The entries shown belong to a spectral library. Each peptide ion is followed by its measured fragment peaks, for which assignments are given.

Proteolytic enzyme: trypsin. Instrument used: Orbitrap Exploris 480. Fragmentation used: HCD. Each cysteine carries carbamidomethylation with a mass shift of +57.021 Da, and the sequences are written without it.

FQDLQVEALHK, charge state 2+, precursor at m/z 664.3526
120.082 1.000 immonium F
129.103 0.038 y1-H2O
130.087 0.031 y1-NH3
147.114 0.054 y1
156.078 0.042
165.104 0.428
186.093 0.023
201.124 0.026 internal-DL-CO
226.084 0.015
227.068 0.021
229.120 0.027 internal-DL
242.083 0.054
242.151 0.026 internal-LQ
244.094 0.102 internal-QD
248.139 0.023 a2
251.152 0.037 internal-LH
259.109 0.121 b2-NH3
266.163 0.118 y2-H2O
276.136 0.239 b2
284.174 0.274 y2
300.157 0.019 internal-VEA
322.190 0.024 internal-ALH
339.169 0.019
340.152 0.034
356.126 0.015
357.179 0.091 internal-QDL
374.137 0.074 b3-NH3
391.164 0.317 b3
397.258 0.074 y3
411.190 0.019
428.217 0.018 internal-QVEA
451.233 0.024 internal-EALH
456.248 0.026 internal-DLQV
468.212 0.021
468.296 0.106 y4
476.253 0.029 a4
504.248 0.030 b4
522.308 0.017
541.302 0.029
550.301 0.026
567.281 0.020
579.329 0.033 y5-H2O
581.818 0.042 y10-H2O++
582.314 0.044 y10-NH3++
585.292 0.028
597.273 0.015
597.339 0.146 y5
638.325 0.014
646.841 0.028
656.330 0.075
661.336 0.015
696.409 0.199 y6
769.414 0.034
791.446 0.015
806.458 0.047 y7-H2O
807.444 0.112 y7-NH3
824.469 0.154 y7
878.482 0.015
906.474 0.041
924.487 0.024
937.553 0.142 y8
1034.570 0.042 y9-H2O
1052.580 0.398 y9
1163.614 0.052 y10-NH3
How sure: 0.99

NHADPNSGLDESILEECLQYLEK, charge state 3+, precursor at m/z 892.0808
120.082 0.442
129.103 0.327 y1-H2O
130.087 0.209 y1-NH3
136.077 0.256 immonium Y
147.114 0.420 y1
173.130 0.186 internal-SI-CO
199.182 0.132
201.125 0.168 internal-SI
215.141 0.221 internal-LE-CO
229.120 0.146 internal-LD
243.135 0.332 internal-LE
245.079 0.271 internal-DE
252.111 0.332 b2
258.146 0.361 y2-H2O
276.157 0.479 y2
314.101 0.497 internal-DES-H2O
323.149 0.131 b3
332.112 0.133 internal-DES
372.180 0.133 internal-LEE
373.175 0.132 internal-SGLD
388.162 0.183 b8-H2O++
389.242 0.426 y3
401.116 0.190
402.184 0.219 internal-CLQ
438.176 0.526 b4
453.710 0.214 b9++
502.219 0.192 b10-H2O++
511.225 0.223 b10++
552.308 0.829 y4
575.746 0.227 b11++
584.266 0.139
601.744 0.222
610.256 0.374 b12-H2O++
619.262 0.185 b12++
649.274 0.295 b6
663.339 0.144 y5-NH3
667.302 0.178
680.370 0.464 y5
718.298 0.146 b7-H2O
736.307 0.259 b7
747.390 0.125
773.356 0.127
776.301 0.123 b8-NH3
793.328 0.695 b8
793.436 0.319
823.336 0.141
889.383 0.129 b9-NH3
906.412 0.823 b9
953.483 0.525 y7
1021.440 0.408 b10
1064.524 0.125 y8-H2O
1082.529 0.632 y8
1150.479 0.304 b11
1193.567 0.196 y9-H2O
1211.566 0.900 y9
1219.505 1.000 b12-H2O
1237.516 0.694 b12
1324.652 0.866 y10
1332.596 0.151 b13-H2O
1333.591 0.183 b13-H2O M+1
1350.596 0.469 b13
1438.745 0.148
1463.681 0.178 b14
1464.696 0.205 b14 M+1
How sure: 0.99